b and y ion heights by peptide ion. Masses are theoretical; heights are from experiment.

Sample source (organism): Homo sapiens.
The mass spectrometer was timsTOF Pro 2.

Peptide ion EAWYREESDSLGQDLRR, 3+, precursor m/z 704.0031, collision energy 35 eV
BEGIN PEAKS
222.656[5%] "y3^2"
372.709[30%] "y6^2"
387.166[18%] "b3"
429.251[55%] "y7^2"
444.304[13%] "y3"
472.767[100%] "y8^2"
530.281[20%] "y9^2"
559.331[7%] "y4"
573.797[13%] "y10^2"
638.318[46%] "y11^2"
687.390[6%] "y5"
702.839[39%] "y12^2"
712.310[13%] "b12^2"
744.411[25%] "y6"
944.527[12%] "y8"
964.416[6%] "b7"
968.445[11%] "b16^2"
1166.475[15%] "b9"
1253.507[5%] "b10"
1275.629[6%] "y11"
1666.698[12%] "b14"
END PEAKS

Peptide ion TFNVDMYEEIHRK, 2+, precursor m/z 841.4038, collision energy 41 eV
BEGIN PEAKS
249.123[80%] "b2"
303.214[61%] "y2"
363.166[49%] "b3"
440.273[35%] "y3"
462.235[35%] "b4"
553.357[100%] "y4"
577.262[43%] "b5"
682.399[33%] "y5"
811.442[16%] "y6"
871.365[8%] "b7"
974.505[19%] "y7"
1105.546[56%] "y8"
1129.451[9%] "b9"
1220.573[50%] "y9"
1242.535[40%] "b10"
1319.641[20%] "y10"
1433.684[9%] "y11"
END PEAKS

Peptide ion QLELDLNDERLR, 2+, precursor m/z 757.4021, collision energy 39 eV
BEGIN PEAKS
242.150[30%] "b2"
288.203[100%] "y2"
444.304[23%] "y3"
573.347[23%] "y4"
599.304[26%] "b5"
688.374[42%] "y5"
712.388[9%] "b6"
802.417[23%] "y6"
915.501[30%] "y7"
941.457[75%] "b8"
1143.612[30%] "y9"
1226.601[45%] "b10"
1272.654[20%] "y10"
1339.685[8%] "b11"
END PEAKS

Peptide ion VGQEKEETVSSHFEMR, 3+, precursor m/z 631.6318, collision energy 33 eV
BEGIN PEAKS
306.159[100%] "y2"
403.684[65%] "y6^2"
447.200[72%] "y7^2"
547.258[41%] "y9^2"
582.270[19%] "y4"
611.780[96%] "y10^2"
676.301[44%] "y11^2"
719.329[79%] "y5"
800.378[35%] "b7"
804.870[91%] "y13^2"
893.393[15%] "y7"
992.462[15%] "y8"
1174.559[16%] "b11"
1222.552[16%] "y10"
1351.595[76%] "y11"
END PEAKS

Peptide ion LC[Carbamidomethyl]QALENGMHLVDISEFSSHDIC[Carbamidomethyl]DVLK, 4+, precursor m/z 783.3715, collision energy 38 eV
BEGIN PEAKS
260.197[12%] "y2"
274.122[100%] "b2"
359.265[8%] "y3"
402.181[63%] "b3"
473.218[51%] "b4"
474.292[17%] "y4"
500.250[15%] "y8^2"
543.766[28%] "y9^2"
577.758[45%] "b10^2"
586.302[22%] "b5"
587.282[25%] "y10^2"
634.323[40%] "y5"
660.816[24%] "y11^2"
715.344[24%] "b6"
741.347[12%] "b13^2"
747.407[51%] "y6"
768.854[42%] "y13^2"
825.396[20%] "y14^2"
862.434[6%] "y7"
882.909[13%] "y15^2"
932.443[31%] "y16^2"
988.985[30%] "y17^2"
999.493[23%] "y8"
1057.515[13%] "y18^2"
1066.493[14%] "b19^2"
1086.525[28%] "y9"
1123.035[13%] "y19^2"
1154.508[12%] "b10"
1173.557[31%] "y10"
1192.536[23%] "b21^2"
1208.567[34%] "y21^2"
1249.078[14%] "b22^2"
1273.089[6%] "y22^2"
1320.625[6%] "y11"
1386.607[17%] "b24^2"
1449.668[7%] "y12"
END PEAKS

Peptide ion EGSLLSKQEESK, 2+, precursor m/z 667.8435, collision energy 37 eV
BEGIN PEAKS
274.103[41%] "b3"
363.187[17%] "y3"
387.187[21%] "b4"
492.230[40%] "y4"
500.271[57%] "b5"
587.304[67%] "b6"
620.289[100%] "y5"
715.398[78%] "b7"
748.384[53%] "y6"
835.416[69%] "y7"
843.457[45%] "b8"
948.500[91%] "y8"
1101.542[66%] "b10"
END PEAKS

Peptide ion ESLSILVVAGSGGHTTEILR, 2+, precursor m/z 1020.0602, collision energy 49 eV
BEGIN PEAKS
330.166[47%] "b3"
401.287[100%] "y3"
530.282[25%] "b5"
530.330[61%] "y4"
631.377[51%] "y5"
643.366[38%] "b6"
742.435[64%] "b7"
983.527[56%] "y9"
1127.580[62%] "y11"
1170.636[24%] "b13"
1198.617[28%] "y12"
1297.686[56%] "y13"
1396.754[61%] "y14"
1408.743[47%] "b15"
1509.838[12%] "y15"
END PEAKS

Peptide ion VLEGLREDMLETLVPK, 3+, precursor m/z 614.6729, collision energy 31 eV
BEGIN PEAKS
244.166[75%] "y2"
342.202[74%] "b3"
456.743[64%] "b8^2"
557.366[49%] "y5"
587.805[100%] "y10^2"
665.855[54%] "y11^2"
686.408[85%] "y6"
815.429[97%] "y14^2"
871.971[75%] "y15^2"
1043.519[90%] "b9"
1156.603[38%] "b10"
1386.693[36%] "b12"
1499.777[33%] "b13"
1500.809[16%] "y13"
END PEAKS

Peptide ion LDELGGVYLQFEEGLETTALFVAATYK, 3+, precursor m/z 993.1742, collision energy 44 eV
BEGIN PEAKS
229.118[58%] "b2"
358.161[55%] "b3"
411.224[47%] "y3"
471.245[50%] "b4"
482.261[40%] "y4"
528.266[11%] "b5"
553.298[29%] "y5"
585.288[28%] "b6"
593.329[100%] "y11^2"
652.366[71%] "y6"
657.851[25%] "y12^2"
684.356[11%] "b7"
799.435[64%] "y7"
847.420[57%] "b8"
912.519[10%] "y8"
960.504[52%] "b9"
983.556[24%] "y9"
1084.604[37%] "y10"
1088.562[60%] "b10"
1147.583[41%] "y20^2"
1185.651[11%] "y11"
1235.631[10%] "b11"
1314.694[21%] "y12"
1364.673[31%] "b12"
1484.800[10%] "y14"
1493.716[53%] "b13"
1550.737[26%] "b14"
1613.842[10%] "y15"
END PEAKS

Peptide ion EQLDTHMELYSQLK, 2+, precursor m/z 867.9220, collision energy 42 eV
BEGIN PEAKS
258.108[60%] "b2"
260.197[100%] "y2"
388.255[35%] "y3"
475.287[29%] "y4"
486.219[52%] "b4"
587.267[25%] "b5"
638.351[42%] "y5"
724.326[55%] "b6"
751.435[12%] "y6"
855.367[30%] "b7"
880.477[80%] "y7"
1011.518[12%] "y8"
1097.493[12%] "b9"
1148.577[31%] "y9"
1249.625[11%] "y10"
1347.589[22%] "b11"
1364.651[12%] "y11"
END PEAKS

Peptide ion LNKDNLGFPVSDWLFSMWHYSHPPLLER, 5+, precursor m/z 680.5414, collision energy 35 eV
BEGIN PEAKS
417.246[94%] "y3"
627.382[100%] "y5"
724.435[96%] "y6"
902.473[24%] "b8"
948.526[58%] "y8"
1107.533[42%] "y17^2"
1111.589[90%] "y9"
1248.648[46%] "y10"
END PEAKS

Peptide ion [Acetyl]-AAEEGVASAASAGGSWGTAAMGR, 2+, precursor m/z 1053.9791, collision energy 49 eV
BEGIN PEAKS
314.135[100%] "b3"
363.181[42%] "y3"
434.218[38%] "y4"
443.177[11%] "b4"
500.199[41%] "b5"
599.267[25%] "b6"
663.324[26%] "y7"
670.304[53%] "b7"
993.457[42%] "y10"
1050.479[27%] "y11"
1057.480[12%] "b12"
1121.516[38%] "y12"
1208.548[25%] "y13"
1279.585[25%] "y14"
1350.622[36%] "y15"
END PEAKS

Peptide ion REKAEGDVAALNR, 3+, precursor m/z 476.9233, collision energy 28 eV
BEGIN PEAKS
286.151[16%] "b2"
289.162[11%] "y2"
307.666[13%] "b5^2"
336.177[24%] "b6^2"
393.691[42%] "b7^2"
402.246[21%] "y3"
414.246[15%] "b3"
443.225[4%] "b8^2"
473.283[61%] "y4"
478.743[12%] "b9^2"
485.283[4%] "b4"
544.320[100%] "y5"
614.326[8%] "b5"
643.389[19%] "y6"
671.347[13%] "b6"
758.416[17%] "y7"
786.374[39%] "b7"
815.437[21%] "y8"
885.442[4%] "b8"
944.480[11%] "y9"
956.480[18%] "b9"
1027.517[13%] "b10"
END PEAKS